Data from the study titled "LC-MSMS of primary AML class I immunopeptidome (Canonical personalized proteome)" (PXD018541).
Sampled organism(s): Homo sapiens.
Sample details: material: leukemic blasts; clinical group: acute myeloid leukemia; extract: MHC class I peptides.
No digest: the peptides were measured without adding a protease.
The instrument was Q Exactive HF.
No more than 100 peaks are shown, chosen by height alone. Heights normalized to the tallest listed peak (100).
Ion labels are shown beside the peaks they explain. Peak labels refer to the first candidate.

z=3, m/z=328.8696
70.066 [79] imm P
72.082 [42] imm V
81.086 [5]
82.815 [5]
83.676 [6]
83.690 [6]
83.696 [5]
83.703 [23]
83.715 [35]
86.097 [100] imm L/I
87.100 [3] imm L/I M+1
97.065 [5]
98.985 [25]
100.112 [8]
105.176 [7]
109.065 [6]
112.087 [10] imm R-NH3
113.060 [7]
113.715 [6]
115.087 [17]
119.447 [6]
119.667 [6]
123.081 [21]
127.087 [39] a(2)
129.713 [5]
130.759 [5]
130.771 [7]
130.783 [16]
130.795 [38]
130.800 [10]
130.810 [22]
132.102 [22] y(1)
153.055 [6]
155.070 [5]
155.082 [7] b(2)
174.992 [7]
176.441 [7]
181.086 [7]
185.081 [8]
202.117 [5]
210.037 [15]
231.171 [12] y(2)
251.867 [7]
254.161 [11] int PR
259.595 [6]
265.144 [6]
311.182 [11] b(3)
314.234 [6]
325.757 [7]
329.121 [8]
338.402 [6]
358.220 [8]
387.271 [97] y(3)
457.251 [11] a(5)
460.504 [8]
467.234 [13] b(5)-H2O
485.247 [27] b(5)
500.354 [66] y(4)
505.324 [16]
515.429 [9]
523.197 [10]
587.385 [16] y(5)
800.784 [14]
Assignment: GPRSSLRVL
Probability: 0.99
Modifications: none | Elemental formula: C42H77N15O12 | Theoretical neutral mass: 983.5876 Da | Intensity explained: 55% | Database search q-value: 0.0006 | From protein: Splicing factor 3B subunit 3 (SF3B3, Q15393) | Residues: 430-438